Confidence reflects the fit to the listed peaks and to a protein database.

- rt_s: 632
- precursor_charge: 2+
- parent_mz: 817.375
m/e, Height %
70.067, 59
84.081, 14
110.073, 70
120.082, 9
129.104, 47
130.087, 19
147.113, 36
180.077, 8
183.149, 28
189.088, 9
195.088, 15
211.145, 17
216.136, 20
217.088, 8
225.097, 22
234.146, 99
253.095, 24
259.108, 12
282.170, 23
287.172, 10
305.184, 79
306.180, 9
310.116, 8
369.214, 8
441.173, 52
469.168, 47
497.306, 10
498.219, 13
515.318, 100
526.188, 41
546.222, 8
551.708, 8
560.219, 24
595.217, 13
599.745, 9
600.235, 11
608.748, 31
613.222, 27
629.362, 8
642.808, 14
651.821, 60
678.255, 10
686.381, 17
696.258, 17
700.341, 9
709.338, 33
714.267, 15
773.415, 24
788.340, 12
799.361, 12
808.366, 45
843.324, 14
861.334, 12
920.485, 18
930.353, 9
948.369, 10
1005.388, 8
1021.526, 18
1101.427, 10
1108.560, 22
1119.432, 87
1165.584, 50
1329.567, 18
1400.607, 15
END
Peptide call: SEDHGSTFSGNPLASK (0.99)
Mods: none; Formula: C68H104N20O27; Theoretical neutral mass: 1632.7380 Da; Bonds covered: 14 of 15; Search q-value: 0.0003; Protein: Ornithine aminotransferase, mitochondrial (410582, A0A7M7IW91); Neutral mass: 1632.735 Da
Matched peaks:
P immonium 70.067
K-NH3 immonium 84.081
H immonium 110.073
F immonium 120.082
y1-H2O 129.104
y1-NH3 130.087
y1 147.113
internal PL-CO 183.149
a2 189.088
internal HG 195.088
internal PL 211.145
y2-H2O 216.136
internal DH-CO 225.097
y2 234.146
internal DH 253.095
internal SGN 259.108
y3-H2O 287.172
y3 305.184
internal DHG 310.116
internal PLAS 369.214
a4 441.173
b4 469.168
y5-H2O 497.306
y5 515.318
b5 526.188
b11-NH3++ 551.708
b11++ 560.219
b6-H2O 595.217
b12-H2O++ 599.745
b12-NH3++ 600.235
b12++ 608.748
b6 613.222
y6 629.362
y13++ 651.821
y7 686.381
b7-H2O 696.258
y14-H2O++ 700.341
y14++ 709.338
b7 714.267
y8 773.415
precursor-H2O++ 808.366
b8-H2O 843.324
b8 861.334
y9 920.485
b9-H2O 930.353
b9 948.369
b10 1005.388
y10 1021.526
b11-H2O 1101.427
y11 1108.560
b11 1119.432
y12 1165.584
b13 1329.567
b14 1400.607

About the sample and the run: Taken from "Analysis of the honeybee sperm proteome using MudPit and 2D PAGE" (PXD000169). The sample was obtained from Apis mellifera. The sample: material: sperm; time: adult male, 2-3 weeks after emergence; method: MudPIT, strong cation exchange then C18, Agilent QTOF. The digestion used trypsin.